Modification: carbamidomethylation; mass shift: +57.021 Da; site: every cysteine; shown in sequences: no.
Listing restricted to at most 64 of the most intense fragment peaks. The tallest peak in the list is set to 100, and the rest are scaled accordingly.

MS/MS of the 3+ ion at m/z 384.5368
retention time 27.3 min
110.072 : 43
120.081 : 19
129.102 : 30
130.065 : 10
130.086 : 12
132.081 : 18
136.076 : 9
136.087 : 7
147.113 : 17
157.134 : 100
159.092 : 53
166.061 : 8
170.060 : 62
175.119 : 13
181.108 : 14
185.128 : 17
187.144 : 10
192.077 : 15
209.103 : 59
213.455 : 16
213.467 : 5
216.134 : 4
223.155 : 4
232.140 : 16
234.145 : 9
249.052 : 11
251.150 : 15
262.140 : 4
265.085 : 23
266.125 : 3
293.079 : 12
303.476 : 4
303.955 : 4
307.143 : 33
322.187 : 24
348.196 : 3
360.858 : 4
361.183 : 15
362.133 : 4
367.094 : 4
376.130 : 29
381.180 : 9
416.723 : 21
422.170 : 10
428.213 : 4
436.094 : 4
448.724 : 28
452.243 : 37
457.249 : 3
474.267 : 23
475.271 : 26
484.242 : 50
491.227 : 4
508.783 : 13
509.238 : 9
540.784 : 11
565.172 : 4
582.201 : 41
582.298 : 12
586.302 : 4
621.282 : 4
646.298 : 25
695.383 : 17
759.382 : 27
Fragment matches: 147.113 (y1), 234.145 (y2), 381.180 (y3), 509.238 (y4), 646.298 (y5), 759.382 (y6), 448.724 (y7^2+), 484.242 (y8^2+), 540.784 (y9^2+), 360.858 (y9^3+), 185.128 (b2), 322.187 (b6^2+), 129.102 (y1-H2O), 130.086 (y1-NH3), 216.134 (y2-H2O), 491.227 (y4-H2O), 582.298 (y5-CH4SO), 695.383 (y6-CH4SO), 416.723 (y7-CH4SO^2+), 452.243 (y8-CH4SO^2+), 508.783 (y9-CH4SO^2+), 157.134 (a2), 110.072 (imm. H)
Match: ALAHLHQM(+15.99)SK (high)
Mods: oxidation on M8; Calculated monoisotopic mass: 1150.5917 Da; Mass error: -2.7 ppm; Share of listed intensity explained: 46%; Bonds covered: 9 of 9; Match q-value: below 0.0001; Organism: Mus musculus; Precursor neutral mass: 1150.589 Da; Order not fixed by the main ion series: none

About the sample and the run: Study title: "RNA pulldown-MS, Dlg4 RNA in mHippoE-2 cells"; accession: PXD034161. The specimen is from Mus musculus. Recorded for this sample: strain: mHippoE-2; material: hippocampal cell line lysate; extract: RNA pulldown, streptavidin-agarose, biotin elution. Digestion enzyme: trypsin. The experiment used Q Exactive HF as its mass spectrometer.